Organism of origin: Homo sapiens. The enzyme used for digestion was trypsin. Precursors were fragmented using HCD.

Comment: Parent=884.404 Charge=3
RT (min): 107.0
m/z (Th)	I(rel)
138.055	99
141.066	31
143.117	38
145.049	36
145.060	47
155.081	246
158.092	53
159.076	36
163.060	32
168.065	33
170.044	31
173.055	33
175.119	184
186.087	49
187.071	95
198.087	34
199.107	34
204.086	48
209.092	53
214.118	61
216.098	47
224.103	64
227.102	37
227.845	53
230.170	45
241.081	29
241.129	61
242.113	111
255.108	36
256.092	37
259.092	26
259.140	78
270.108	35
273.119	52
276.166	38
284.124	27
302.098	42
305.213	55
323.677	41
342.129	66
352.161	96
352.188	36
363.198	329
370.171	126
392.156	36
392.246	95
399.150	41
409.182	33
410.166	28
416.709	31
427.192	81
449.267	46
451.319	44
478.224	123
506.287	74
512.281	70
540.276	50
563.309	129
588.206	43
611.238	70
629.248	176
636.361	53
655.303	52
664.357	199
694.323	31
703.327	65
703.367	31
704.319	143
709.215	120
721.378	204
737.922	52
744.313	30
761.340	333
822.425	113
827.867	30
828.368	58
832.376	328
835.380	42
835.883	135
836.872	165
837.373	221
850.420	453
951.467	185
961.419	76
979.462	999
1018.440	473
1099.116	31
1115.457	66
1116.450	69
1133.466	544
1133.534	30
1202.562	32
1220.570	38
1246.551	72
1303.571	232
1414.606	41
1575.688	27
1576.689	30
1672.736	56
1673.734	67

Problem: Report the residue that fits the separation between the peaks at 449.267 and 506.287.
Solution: The step is 57.020; glycine (G) has residue mass 57.021 and matches it.

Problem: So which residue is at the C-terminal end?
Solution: Arginine, R.

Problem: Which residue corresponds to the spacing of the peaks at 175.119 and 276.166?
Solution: Gap: 101.047 | Match: threonine (T) | Residue mass: 101.048

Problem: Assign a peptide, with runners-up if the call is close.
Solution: [TMTpro]-SGGGTGEEPGSQGLN[Deamidated]GEAGPEDSTR (99%)

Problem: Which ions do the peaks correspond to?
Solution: 141.07 (internal GT-18) | 145.06 (internal GS) | 155.08 (internal PG) | 158.09 (y1-17) | 159.08 (internal GT) | 173.06 (internal N[Deamidated]G) | 175.12 (y1) | 186.09 (internal QG) | 187.07 (internal GE) | 198.09 (internal SQ-18) | 199.11 (internal EP-28) | 209.09 (internal EP-18) | 216.10 (internal SQ) | 224.10 (internal PGS-18) | 227.10 (internal EP) | 241.08 (internal EE-18) | 242.11 (internal PGS) | 255.11 (internal GSQ-18) | 259.09 (internal EE) | 259.14 (y2-17) | 273.12 (internal GSQ) | 276.17 (y2) | 284.12 (internal EPG) | 302.10 (internal N[Deamidated]GE) | 305.21 (tag ion) | 342.13 (internal PED) | 363.20 (y3) | 370.17 (internal PGSQ) | 392.25 (b1) | 399.15 (internal GPED) | 427.19 (internal PGSQG) | 449.27 (b2) | 478.22 (y4) | 506.29 (b3) | 540.28 (internal PGSQGL) | 563.31 (b4) | 636.36 (a5) | 664.36 (b5) | 703.37 (b6-18) | 704.32 (y6) | 721.38 (b6) | 744.31 (y7-17) | 761.34 (y7) | 822.43 (a7) | 827.87 (y17-18^2) | 828.37 (y17-18^2 M+1) | 832.38 (y8) | 836.87 (y17^2) | 837.37 (y17^2 M+1) | 850.42 (b7) | 951.47 (a8) | 961.42 (y9) | 979.46 (b8) | 1018.44 (y10) | 1115.46 (y11-18) | 1116.45 (y11-17) | 1133.47 (y11) | 1133.53 (b10) | 1202.56 (b11-18) | 1220.57 (b11) | 1246.55 (y12) | 1303.57 (y13) | 1414.61 (y14-17) | 1575.69 (y16) | 1576.69 (y16 M+1) | 1672.74 (y17) | 1673.73 (y17 M+1)

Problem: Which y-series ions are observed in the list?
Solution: y1, y2, y3, y4, y6, y7, y8, y9, y10, y11, y12, y13, y16 and y17.

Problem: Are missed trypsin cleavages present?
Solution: No, none.

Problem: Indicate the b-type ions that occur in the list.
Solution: b1, b2, b3, b4, b5, b6, b7, b8, b10 and b11.

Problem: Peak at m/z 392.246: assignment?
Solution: The annotation at m/z 392.246 is b1, which stands for the first residue (S), charge 1+.